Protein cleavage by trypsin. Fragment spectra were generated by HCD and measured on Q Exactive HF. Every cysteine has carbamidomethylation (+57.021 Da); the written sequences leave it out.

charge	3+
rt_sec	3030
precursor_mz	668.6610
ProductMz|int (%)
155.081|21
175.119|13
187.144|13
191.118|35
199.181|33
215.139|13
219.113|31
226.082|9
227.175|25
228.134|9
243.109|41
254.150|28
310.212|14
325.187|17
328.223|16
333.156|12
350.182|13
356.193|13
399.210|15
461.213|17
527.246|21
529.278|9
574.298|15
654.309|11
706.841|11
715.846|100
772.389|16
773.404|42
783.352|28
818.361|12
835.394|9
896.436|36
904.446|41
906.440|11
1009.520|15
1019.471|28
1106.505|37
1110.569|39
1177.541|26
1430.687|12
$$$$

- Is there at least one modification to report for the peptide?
  Yep: deamidation on N11.

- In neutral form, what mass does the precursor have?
  By the relation M = (m/z − 1.00728) × 3, M is 2002.961 Da.

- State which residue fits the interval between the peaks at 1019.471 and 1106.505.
  Observed difference: 87.034. Matching residue: serine (S). Residue mass: 87.032.

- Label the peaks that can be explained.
  y14++ = 715.85, y7 = 773.40, internal NQ = 243.11, y8 = 904.45, y10 = 1106.51, a2 = 191.12, b2 = 219.11, y9 = 1019.47, internal PGV = 254.15, y11 = 1177.54, internal PGVASN[+0.9840] = 527.25, internal PG = 155.08, internal PGVA = 325.19, b4 = 461.21, y15++ = 772.39, b5 = 574.30, y3 = 399.21, internal NQL = 356.19, y1 = 175.12, y6-NH3++ = 350.18, y14 = 1430.69, b3 = 333.16, y14-H2O++ = 706.84, internal GVA = 228.13

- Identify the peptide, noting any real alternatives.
  AFNQLPGVASN[+0.9840]MGGFISHR
Estimated confidence: confident, 99%

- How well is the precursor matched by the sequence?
  The theoretical value, m/z 668.6634, yields a relative error of -3.6 ppm.

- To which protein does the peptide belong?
  Cation or drug efflux system protein (slr0794, Q55935), residues 647 to 665.

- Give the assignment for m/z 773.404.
  You are looking at y7 at m/z 773.404, which corresponds to the last 7 residues (GGFISHR), charge 1+.

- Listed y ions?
  y1, y3, y7, y8, y9, y10, y11, y14 and y15.